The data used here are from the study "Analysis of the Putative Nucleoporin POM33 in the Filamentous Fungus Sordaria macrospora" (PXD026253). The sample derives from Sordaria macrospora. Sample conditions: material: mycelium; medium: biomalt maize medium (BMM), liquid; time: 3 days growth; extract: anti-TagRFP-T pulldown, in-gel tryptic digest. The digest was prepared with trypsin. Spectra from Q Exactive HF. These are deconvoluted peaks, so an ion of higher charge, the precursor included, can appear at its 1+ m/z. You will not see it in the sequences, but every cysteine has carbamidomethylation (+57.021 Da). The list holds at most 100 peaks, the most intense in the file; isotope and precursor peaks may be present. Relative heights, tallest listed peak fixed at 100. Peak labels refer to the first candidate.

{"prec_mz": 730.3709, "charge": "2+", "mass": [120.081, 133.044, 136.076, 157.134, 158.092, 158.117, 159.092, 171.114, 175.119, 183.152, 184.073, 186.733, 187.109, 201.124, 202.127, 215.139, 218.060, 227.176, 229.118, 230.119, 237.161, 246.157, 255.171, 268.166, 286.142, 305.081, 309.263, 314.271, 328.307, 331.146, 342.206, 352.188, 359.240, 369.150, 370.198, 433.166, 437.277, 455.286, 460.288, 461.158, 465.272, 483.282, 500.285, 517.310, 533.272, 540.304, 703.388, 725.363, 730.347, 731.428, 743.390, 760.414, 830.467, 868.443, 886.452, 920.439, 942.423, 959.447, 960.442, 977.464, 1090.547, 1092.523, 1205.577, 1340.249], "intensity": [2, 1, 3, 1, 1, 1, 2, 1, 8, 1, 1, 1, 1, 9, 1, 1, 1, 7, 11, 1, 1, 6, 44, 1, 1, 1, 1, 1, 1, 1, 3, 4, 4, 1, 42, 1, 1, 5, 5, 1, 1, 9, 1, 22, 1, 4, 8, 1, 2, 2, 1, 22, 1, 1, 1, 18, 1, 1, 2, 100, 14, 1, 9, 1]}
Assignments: 175.119 y1 | 246.157 y2 | 359.240 y3 | 460.288 y4 | 517.310 y5 | 703.388 y6 | 760.414 y7 | 920.439 y8 | 977.464 y9 | 1090.547 y10 | 1205.577 y11 | 255.171 b2 | 370.198 b3 | 483.282 b4 | 540.304 b5 | 158.092 y1-NH3 | 500.285 y5-NH3 | 743.390 y7-NH3 | 959.447 y9-H2O | 960.442 y9-NH3 | 237.161 b2-H2O | 352.188 b3-H2O | 465.272 b4-H2O | 227.176 a2 | 342.206 a3 | 455.286 a4 | 171.114 int IG | 201.124 int LD-CO | 215.139 int TL | 218.060 int GC | 229.118 int LD | 286.142 int DIG | 331.146 int IGC | 461.158 int GCGW | 133.044 Imm-C(cam) | 159.092 Imm-W | 202.127 int LD-CO iso1 | 230.119 int LD iso1
Leading candidate: [Formyl]-LLDIGCGWGTLAR
Confidence in the match: 85%
Next best: another sequence or form [15%]
Chemical formula: C64H102N18O19S
Calculated monoisotopic mass: 1458.7289 Da
Mass error: -1.2 ppm
Cleavages seen: 11 of 12
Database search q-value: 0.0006
Stretches of unproven order: L1-L2